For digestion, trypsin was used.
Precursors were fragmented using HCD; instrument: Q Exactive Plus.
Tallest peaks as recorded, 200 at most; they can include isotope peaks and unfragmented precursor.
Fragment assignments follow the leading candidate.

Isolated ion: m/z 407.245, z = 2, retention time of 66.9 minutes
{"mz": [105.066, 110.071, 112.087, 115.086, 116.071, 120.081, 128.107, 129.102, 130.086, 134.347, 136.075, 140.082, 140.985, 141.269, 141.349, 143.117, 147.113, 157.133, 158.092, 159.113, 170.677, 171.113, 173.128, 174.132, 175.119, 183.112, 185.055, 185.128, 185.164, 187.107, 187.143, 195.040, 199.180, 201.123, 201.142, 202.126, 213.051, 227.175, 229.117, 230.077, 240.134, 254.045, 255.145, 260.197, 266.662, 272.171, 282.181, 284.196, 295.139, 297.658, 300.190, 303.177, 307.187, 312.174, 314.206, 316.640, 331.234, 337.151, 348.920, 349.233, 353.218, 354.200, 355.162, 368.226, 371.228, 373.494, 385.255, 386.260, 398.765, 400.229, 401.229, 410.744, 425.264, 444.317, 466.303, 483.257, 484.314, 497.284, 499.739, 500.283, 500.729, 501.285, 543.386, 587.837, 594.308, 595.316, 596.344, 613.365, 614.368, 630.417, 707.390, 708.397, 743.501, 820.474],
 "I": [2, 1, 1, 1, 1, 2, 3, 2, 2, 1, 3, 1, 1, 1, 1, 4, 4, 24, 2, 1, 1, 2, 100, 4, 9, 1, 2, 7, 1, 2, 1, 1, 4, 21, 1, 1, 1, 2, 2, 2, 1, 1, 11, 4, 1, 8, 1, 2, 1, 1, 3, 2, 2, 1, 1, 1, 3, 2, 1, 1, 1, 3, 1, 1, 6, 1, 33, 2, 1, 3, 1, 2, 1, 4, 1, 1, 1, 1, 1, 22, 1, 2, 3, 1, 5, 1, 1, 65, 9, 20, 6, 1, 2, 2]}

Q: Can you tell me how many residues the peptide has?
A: It has 7 residues.

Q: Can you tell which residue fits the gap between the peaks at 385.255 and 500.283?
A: Gap: 115.028 | Match: aspartate (D) | Residue mass: 115.027

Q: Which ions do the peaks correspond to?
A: 112.087 = immonium R-NH3; 158.092 = y1-NH3; 173.128 = a2; 174.132 = a2 13C; 175.119 = y1; 183.112 = b2-H2O; 199.180 = internal IL-CO; 201.123 = b2; 202.126 = b2 13C; 227.175 = internal IL; 229.117 = internal LD; 255.145 = y2-NH3; 272.171 = y2; 307.187 = y5^2; 314.206 = b3; 368.226 = y3-NH3; 385.255 = y3; 386.260 = y3 13C; 483.257 = y4-NH3; 500.283 = y4; 501.285 = y4 13C; 596.344 = y5-NH3; 613.365 = y5; 614.368 = y5 13C

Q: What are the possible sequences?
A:
  SILDIPR: confident, 99%
Apparently also in the isolation window: ALSVLAIK [z=2] - 147.113 = y1; 185.128 = b2; 260.197 = y2; 331.234 = y3; 371.228 = b4; 444.317 = y4; 484.314 = b5; 543.386 = y5; 630.417 = y6; 743.501 = y7